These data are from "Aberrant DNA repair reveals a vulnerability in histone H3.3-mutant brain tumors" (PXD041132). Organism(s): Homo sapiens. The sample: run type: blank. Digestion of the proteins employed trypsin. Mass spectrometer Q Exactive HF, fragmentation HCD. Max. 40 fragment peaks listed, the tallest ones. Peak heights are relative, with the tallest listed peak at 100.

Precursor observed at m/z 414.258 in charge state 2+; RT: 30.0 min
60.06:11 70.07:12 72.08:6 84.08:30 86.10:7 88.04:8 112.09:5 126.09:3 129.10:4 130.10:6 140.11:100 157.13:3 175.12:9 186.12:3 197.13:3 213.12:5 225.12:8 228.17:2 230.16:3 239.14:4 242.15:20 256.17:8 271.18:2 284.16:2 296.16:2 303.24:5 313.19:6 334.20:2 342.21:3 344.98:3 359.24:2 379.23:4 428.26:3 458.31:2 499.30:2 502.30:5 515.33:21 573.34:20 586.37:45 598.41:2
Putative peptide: GK(prop)AGVK(prop)R [0.85]
Modified residues: propionylation on K2 and propionylation on K6
Monoisotopic mass: 826.5025 Da
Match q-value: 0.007
From protein: Heterogeneous nuclear ribonucleoproteins C1/C2 (HNRNPC, P07910)
Residues: 93-99
Precursor neutral mass: 826.501 Da
Residues the ladder does not order: G1-K2
Peak labels: 72.08 (immonium V), 112.09 (immonium R-17), 175.12 (y1), 225.12 (b2-17), 242.15 (b2), 296.16 (b3-17), 313.19 (b3), 342.21 (y2-17), 359.24 (y2), 458.31 (y3), 515.33 (y4), 586.37 (y5)